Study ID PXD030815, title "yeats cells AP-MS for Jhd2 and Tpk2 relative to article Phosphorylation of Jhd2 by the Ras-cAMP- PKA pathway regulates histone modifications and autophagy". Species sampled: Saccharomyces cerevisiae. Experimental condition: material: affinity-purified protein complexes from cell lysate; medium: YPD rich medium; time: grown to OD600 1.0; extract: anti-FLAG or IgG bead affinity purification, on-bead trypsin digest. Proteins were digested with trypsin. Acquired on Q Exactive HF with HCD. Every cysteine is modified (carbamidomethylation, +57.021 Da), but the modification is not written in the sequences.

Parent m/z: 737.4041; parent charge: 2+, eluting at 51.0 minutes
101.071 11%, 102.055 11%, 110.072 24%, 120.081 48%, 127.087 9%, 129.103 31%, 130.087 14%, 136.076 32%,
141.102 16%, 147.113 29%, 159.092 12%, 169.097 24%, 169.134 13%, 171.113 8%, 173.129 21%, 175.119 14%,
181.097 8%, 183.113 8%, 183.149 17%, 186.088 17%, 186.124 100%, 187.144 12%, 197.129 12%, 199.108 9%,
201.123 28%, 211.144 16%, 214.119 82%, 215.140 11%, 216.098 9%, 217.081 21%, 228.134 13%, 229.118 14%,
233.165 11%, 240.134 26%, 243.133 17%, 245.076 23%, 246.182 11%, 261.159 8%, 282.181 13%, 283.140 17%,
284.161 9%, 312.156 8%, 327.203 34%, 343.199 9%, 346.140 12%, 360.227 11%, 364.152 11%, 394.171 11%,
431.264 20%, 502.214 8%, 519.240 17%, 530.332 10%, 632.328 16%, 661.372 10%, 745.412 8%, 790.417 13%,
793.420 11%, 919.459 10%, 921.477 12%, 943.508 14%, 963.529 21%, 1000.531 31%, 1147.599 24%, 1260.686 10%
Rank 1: NVLFGPTLIQEDK
Conf.: high, 99%
Competing matches: -
Elemental formula: C67H108N16O21
Theoretical neutral mass: 1472.7875 Da
Mass error: +4.2 ppm
Share of listed intensity explained: 43%
Backbone bonds with an ion: 8 of 12
Organism: Saccharomyces cerevisiae
Neutral mass: 1472.794 Da
Ions assigned:
101.071 11% [imm Q], 102.055 11% [imm E], 110.072 24% [?], 120.081 48% [imm F], 127.087 9% [?], 129.103 31% [y1-H2O], 130.087 14% [y1-NH3], 136.076 32% [?],
141.102 16% [?], 147.113 29% [y1], 159.092 12% [?], 169.097 24% [?], 169.134 13% [?], 171.113 8% [?], 173.129 21% [?], 175.119 14% [?],
181.097 8% [?], 183.113 8% [?], 183.149 17% [?], 186.088 17% [?], 186.124 100% [a2], 187.144 12% [?], 197.129 12% [?], 199.108 9% [?],
201.123 28% [?], 211.144 16% [?], 214.119 82% [b2], 215.140 11% [?], 216.098 9% [?], 217.081 21% [?], 228.134 13% [?], 229.118 14% [?],
233.165 11% [?], 240.134 26% [?], 243.133 17% [?], 245.076 23% [?], 246.182 11% [?], 261.159 8% [?], 282.181 13% [?], 283.140 17% [?],
284.161 9% [?], 312.156 8% [?], 327.203 34% [b3], 343.199 9% [?], 346.140 12% [?], 360.227 11% [VLF internal], 364.152 11% [?], 394.171 11% [?],
431.264 20% [?], 502.214 8% [y4-NH3], 519.240 17% [y4], 530.332 10% [?], 632.328 16% [y5], 661.372 10% [?], 745.412 8% [y6], 790.417 13% [?],
793.420 11% [?], 919.459 10% [?], 921.477 12% [?], 943.508 14% [y8], 963.529 21% [?], 1000.531 31% [y9], 1147.599 24% [y10], 1260.686 10% [y11]